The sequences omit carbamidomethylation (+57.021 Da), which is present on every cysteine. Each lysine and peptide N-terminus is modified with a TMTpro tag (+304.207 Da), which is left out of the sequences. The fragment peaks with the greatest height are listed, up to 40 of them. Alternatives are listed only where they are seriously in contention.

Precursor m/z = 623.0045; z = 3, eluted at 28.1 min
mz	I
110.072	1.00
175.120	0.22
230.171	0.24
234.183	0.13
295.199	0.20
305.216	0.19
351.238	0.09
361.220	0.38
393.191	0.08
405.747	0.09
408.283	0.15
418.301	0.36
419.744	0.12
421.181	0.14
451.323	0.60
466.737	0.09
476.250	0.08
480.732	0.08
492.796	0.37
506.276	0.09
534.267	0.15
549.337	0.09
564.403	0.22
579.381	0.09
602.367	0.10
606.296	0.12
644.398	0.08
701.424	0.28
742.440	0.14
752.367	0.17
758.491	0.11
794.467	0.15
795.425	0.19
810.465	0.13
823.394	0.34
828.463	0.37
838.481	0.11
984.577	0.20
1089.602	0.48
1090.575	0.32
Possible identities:
  ECTGAHIDIDK 98%
Calculated monoisotopic mass: 1865.9802 Da; Mass error: +6.1 ppm; Share of listed intensity explained: 30%; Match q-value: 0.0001; Protein match: Ankyrin repeat domain-containing protein 17 (Ankrd17, Q99NH0); Protein positions: 1749-1759; Taxon: Mus musculus; Order taken from the database: E1-G4, D8-D10
Assignments: y(1) at 451.323, y(4) at 794.467, b(4) at 752.367, b(5) at 823.394, b(6)++ at 480.732, H immonium at 110.072, intact tag at 305.216

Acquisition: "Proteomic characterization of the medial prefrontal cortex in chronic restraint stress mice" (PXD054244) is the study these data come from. Species of origin: Mus musculus. Sample conditions: material: medial prefrontal cortex. Digestion protease: trypsin. The measurements were made on Orbitrap Fusion Lumos.